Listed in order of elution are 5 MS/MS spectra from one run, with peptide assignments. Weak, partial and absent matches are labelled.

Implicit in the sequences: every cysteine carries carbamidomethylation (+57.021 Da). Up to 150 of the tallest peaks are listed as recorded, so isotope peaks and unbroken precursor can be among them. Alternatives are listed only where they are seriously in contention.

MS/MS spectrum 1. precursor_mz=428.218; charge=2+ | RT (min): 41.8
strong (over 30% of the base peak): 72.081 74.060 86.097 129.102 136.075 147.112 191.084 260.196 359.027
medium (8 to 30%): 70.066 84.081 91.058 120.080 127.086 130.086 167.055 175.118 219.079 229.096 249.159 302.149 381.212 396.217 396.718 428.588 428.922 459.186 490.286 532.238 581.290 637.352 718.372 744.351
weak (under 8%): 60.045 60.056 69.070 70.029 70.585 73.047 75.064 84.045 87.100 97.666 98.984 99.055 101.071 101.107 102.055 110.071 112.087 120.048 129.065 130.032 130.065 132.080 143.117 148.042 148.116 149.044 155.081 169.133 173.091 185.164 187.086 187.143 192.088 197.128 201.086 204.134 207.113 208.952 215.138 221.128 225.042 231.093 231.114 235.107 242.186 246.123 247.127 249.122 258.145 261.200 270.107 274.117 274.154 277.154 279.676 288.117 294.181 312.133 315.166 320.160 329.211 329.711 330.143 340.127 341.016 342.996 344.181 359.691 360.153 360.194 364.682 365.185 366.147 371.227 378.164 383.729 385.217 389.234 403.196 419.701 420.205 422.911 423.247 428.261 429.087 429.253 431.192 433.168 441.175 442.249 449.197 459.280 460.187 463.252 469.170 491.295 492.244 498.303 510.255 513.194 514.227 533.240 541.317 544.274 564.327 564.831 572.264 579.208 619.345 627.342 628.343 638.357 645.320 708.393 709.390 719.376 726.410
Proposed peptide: M(ox)AFTEIK [95%]
Chemical formula: C38H62N8O12S
Explained intensity: 51%
Bond coverage: 6 of 6
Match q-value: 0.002
Observed mass: 854.421 Da
Stretches of unproven order: none
Assignments:
y1	147.112
y2	260.196
y3	389.234
y4	490.286
y5	637.352
y6	708.393
b2	219.079
b3	366.147
y1-H2O	129.102
y1-NH3	130.086
y2-H2O	242.186
y3-H2O	371.227
y5-H2O	619.345
b2-CH4SO	155.081
b3-CH4SO	302.149
b4-CH4SO	403.196
b5-CH4SO	532.238
b6-CH4SO	645.320
a1	120.048
a2	191.084
parent-CH4SO++	396.217
parent-NH3++	419.701
AFT internal	320.160
TEI internal	344.181
FTE-H2O internal	360.153
FTE internal	378.164
imm T	74.060
imm E-H2O	84.045
imm K-NH3	84.081
imm L/I	86.097
imm K	101.107
imm E	102.055
imm F	120.080
imm T isotope	75.064
imm L/I isotope	87.100
y1 isotope	148.116
a2 isotope	192.088
y2 isotope	261.200
parent-CH4SO++ isotope	396.718
parent-NH3++ isotope	420.205
b5-CH4SO isotope	533.240
y5 isotope	638.357

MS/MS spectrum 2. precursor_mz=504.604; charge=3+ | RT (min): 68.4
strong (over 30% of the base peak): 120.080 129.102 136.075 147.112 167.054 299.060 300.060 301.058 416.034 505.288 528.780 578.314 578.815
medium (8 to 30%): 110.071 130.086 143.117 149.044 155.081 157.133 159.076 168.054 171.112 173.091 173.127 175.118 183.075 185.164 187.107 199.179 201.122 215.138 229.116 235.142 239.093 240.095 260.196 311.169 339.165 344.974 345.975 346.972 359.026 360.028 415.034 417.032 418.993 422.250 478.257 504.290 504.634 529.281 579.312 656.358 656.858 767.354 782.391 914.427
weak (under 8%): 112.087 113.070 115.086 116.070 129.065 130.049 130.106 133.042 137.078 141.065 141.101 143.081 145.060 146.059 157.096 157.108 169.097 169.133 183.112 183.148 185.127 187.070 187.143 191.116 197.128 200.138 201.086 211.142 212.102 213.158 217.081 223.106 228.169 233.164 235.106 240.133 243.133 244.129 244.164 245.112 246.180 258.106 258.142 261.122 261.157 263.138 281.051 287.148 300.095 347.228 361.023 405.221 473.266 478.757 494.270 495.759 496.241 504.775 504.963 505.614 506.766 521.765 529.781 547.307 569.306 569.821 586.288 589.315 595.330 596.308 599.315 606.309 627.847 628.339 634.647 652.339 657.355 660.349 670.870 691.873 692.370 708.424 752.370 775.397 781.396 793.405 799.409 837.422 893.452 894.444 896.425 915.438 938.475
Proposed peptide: EAGVVTGVGFTYRR [98%]
Chemical formula: C67H106N20O20
Explained intensity: 29%
Bond coverage: 9 of 13
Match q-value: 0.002
Observed mass: 1510.790 Da
Stretches of unproven order: G7-V8, G9-F10, T11-R13
Assignments:
y1	175.118
y4	595.330
y6	799.409
y8++	478.257
y9++	528.780
y10++	578.314
y11++	627.847
y12++	656.358
y13++	691.873
b2	201.086
b3	258.106
y1-H2O	157.108
y6-NH3	782.391
y8-NH3	938.475
y10-H2O++	569.306
b2-H2O	183.075
b4-H2O	339.165
a2	173.091
VTG-H2O internal	240.133
VTG internal	258.142
imm R-NH3	112.087
imm F	120.080
imm Y	136.075
imm Y isotope	137.078
y8++ isotope	478.757
y9++ isotope	529.281
y9++ 2nd isotope	529.781
y10++ isotope	578.815
y10++ 2nd isotope	579.312
y12++ isotope	656.858
y12++ 2nd isotope	657.355
y13++ isotope	692.370

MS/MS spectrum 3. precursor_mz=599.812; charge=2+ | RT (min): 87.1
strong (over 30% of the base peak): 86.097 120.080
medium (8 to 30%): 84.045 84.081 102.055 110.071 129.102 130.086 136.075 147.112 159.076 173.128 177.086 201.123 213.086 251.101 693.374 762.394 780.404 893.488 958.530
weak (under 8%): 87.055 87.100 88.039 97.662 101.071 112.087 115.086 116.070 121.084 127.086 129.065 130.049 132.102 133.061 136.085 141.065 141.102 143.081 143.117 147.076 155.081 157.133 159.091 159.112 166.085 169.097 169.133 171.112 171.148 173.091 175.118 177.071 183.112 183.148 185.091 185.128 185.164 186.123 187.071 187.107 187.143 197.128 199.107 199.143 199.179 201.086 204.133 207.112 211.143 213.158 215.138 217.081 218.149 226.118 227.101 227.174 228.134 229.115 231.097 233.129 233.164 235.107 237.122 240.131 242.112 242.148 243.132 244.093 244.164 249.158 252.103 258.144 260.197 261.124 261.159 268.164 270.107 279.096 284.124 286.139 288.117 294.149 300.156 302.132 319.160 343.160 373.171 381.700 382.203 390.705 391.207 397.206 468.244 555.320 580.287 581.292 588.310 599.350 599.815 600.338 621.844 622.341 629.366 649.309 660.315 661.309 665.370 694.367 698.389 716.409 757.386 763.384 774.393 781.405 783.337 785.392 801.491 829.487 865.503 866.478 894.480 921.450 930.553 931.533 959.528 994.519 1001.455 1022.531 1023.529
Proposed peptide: no reliable match
Observed mass: 1197.609 Da

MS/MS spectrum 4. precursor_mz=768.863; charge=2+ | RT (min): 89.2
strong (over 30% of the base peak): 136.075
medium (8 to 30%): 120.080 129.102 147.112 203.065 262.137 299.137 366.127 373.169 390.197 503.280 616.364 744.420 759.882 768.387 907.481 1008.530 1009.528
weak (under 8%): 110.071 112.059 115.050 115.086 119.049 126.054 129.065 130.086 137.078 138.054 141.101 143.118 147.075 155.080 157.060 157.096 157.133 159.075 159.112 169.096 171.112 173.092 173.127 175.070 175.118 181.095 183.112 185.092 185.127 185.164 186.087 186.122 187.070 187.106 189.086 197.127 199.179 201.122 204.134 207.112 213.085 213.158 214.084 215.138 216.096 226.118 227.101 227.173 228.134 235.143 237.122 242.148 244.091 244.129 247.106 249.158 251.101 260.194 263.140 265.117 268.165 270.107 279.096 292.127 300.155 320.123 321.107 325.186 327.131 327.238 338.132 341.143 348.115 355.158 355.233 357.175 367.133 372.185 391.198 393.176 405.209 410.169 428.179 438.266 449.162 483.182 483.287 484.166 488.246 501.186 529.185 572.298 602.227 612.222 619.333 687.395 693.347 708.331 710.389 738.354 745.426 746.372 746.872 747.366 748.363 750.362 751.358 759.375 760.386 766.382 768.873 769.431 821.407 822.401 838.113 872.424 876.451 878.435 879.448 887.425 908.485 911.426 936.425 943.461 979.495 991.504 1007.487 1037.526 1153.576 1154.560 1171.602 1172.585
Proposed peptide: SDYYTYGALLQDK [99%]
Chemical formula: C70H101N15O24
Explained intensity: 63%
Bond coverage: 11 of 12
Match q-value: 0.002
Observed mass: 1535.711 Da
Stretches of unproven order: S1-D2
Assignments:
y1	147.112
y2	262.137
y3	390.197
y4	503.280
y5	616.364
y6	687.395
y7	744.420
y8	907.481
y9	1008.530
y10	1171.602
b2	203.065
b3	366.127
b4	529.185
y1-H2O	129.102
y1-NH3	130.086
y2-H2O	244.129
y3-H2O	372.185
y3-NH3	373.169
y9-NH3	991.504
y10-H2O	1153.576
y10-NH3	1154.560
b3-H2O	348.115
b5-H2O	612.222
a2	175.070
a3	338.132
GA internal	129.065
AL-CO internal	157.133
AL internal	185.127
LL-CO internal	199.179
QD-CO internal	216.096
LL internal	227.173
YT-CO internal	237.122
LQ internal	242.148
QD internal	244.091
YT-H2O internal	247.106
DY-CO internal	251.101
YT internal	265.117
DY internal	279.096
YGA internal	292.127
YY-CO internal	299.137
YY internal	327.131
LLQ internal	355.233
LQD internal	357.175
TYGA internal	393.176
YGAL internal	405.209
YYT-H2O internal	410.169
YYT internal	428.179
imm Y	136.075
imm Y isotope	137.078
y2 isotope	263.140
b3 isotope	367.133
y3 isotope	391.198
y7 isotope	745.426
y8 isotope	908.485
y9 isotope	1009.528

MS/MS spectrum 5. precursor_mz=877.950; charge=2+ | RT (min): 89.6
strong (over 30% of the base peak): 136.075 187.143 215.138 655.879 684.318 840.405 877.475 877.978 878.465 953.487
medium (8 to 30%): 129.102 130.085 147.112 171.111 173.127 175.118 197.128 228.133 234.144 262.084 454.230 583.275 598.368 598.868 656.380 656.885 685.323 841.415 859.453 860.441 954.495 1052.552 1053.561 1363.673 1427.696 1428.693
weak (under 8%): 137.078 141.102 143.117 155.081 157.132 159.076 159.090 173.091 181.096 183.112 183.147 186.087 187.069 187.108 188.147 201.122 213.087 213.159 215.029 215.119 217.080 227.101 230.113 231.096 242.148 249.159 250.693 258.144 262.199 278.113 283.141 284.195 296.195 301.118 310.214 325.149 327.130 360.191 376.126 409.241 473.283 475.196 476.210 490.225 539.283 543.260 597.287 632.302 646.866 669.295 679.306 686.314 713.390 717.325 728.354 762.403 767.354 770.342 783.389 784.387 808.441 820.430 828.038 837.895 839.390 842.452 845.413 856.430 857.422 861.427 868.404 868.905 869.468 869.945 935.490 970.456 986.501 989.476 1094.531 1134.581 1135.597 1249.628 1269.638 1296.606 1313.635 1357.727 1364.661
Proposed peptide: TLINNM(ox)VIGVTEGYSK [99%]
Chemical formula: C76H127N19O26S
Explained intensity: 49%
Bond coverage: 12 of 15
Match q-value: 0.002
Observed mass: 1753.885 Da
Stretches of unproven order: T1-L2, N5-M6, G13-Y14
Assignments:
y1	147.112
y2	234.144
y4	454.230
y5	583.275
y6	684.318
y7	783.389
y8	840.405
y9	953.487
y10	1052.552
y12	1313.635
y13	1427.696
b2	215.138
y1-H2O	129.102
y1-NH3	130.085
y9-H2O	935.490
y11-CH4SO	1135.597
y12-NH3	1296.606
y13-CH4SO	1363.673
b2-H2O	197.128
b3-H2O	310.214
b5-NH3	539.283
b6-NH3	686.314
a2	187.143
IG-CO internal	143.117
EG-CO internal	159.076
IG internal	171.111
VT-CO internal	173.127
VT-H2O internal	183.112
EG internal	187.069
VT internal	201.122
TE-H2O internal	213.087
VI internal	213.159
IN internal	228.133
TE internal	231.096
GVT internal	258.144
NM(ox) internal	262.084
M(ox)VI internal	360.191
NNM(ox) internal	376.126
NNM(ox)V internal	475.196
imm Y	136.075
imm Y isotope	137.078
a2 isotope	188.147
y6 isotope	685.323
y7 isotope	784.387
y8 isotope	841.415
y9 isotope	954.495
y10 isotope	1053.561
y13 isotope	1428.693

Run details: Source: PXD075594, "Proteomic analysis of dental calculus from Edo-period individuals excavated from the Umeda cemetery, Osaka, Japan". The sample: organism: Homo sapiens; material: dental calculus (archaeological). Peptides were generated by digestion with trypsin. Instrument and fragmentation method: Q Exactive Plus, HCD.